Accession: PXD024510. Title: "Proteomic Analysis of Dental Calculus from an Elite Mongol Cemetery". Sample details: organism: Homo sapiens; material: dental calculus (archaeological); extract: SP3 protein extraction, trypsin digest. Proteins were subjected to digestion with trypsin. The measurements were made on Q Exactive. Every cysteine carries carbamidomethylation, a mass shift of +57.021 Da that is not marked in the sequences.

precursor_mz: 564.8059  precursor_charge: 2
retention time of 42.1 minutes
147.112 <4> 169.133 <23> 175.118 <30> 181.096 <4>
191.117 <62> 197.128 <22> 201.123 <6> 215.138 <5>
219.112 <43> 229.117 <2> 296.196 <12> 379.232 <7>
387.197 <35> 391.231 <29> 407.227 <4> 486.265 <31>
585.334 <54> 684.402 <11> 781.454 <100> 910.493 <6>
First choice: AFEPVVVPDR, high
Modifications: none; Calculated monoisotopic mass: 1127.5975 Da; Matched intensity: 94%; Stretches of unproven order: A1-F2, P8-D9
Annotated peaks: 175.118 (y1), 387.197 (y3), 486.265 (y4), 585.334 (y5), 684.402 (y6), 781.454 (y7), 391.231 (y7(2+)), 910.493 (y8), 219.112 (b2), 191.117 (a2), 169.133 (int(PV-CO)), 197.128 (int(PV)), 296.196 (int(PVV))